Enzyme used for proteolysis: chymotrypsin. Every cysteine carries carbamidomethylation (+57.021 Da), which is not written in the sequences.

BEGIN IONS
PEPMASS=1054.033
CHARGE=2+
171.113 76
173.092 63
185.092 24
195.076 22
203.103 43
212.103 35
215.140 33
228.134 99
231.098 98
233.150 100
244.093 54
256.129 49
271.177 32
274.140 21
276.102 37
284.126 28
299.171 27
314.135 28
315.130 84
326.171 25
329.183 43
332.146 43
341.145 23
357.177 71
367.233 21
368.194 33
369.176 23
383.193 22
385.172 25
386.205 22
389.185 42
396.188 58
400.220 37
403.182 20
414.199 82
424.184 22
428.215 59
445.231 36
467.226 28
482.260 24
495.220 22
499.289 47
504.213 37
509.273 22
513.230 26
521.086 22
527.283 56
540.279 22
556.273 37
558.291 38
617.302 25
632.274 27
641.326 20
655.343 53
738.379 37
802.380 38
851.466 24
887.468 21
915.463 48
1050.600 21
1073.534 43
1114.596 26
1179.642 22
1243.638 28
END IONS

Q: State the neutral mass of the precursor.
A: The expression (m/z − 1.00728) × 2 evaluates to 2106.051 Da.

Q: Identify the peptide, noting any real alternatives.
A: VAGADIQM(ox)IKAEGTATATETL - 99%

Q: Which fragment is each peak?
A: 233.150 = y2 +TL, 171.113 = b2 +VA, 228.134 = b3 +G, 299.171 = b4 +A, 414.199 = b5 +D, 527.283 = b6 +I, 655.343 = b7 +Q, 802.380 = b8 +M(ox), 915.463 = b9 +I, 1114.596 = b11 +KA, 1243.638 = b12 +E, 215.140 = y2-H2O, 445.231 = y4-H2O, 396.188 = b5-H2O, 509.273 = b6-H2O, 738.379 = b8-CH4SO, 851.466 = b9-CH4SO, 1050.600 = b11-CH4SO, 1179.642 = b12-CH4SO, 271.177 = a4, 386.205 = a5, 499.289 = a6, 887.468 = a9, 244.093 = int GAD, 256.129 = int TAT-H2O, 274.140 = int TAT, 314.135 = int TET-H2O, 315.130 = int AGAD, 329.183 = int KAE, 332.146 = int TET, 357.177 = int DIQ, 389.185 = int IQM(ox), 403.182 = int TATE, 428.215 = int ADIQ, 504.213 = int DIQM(ox)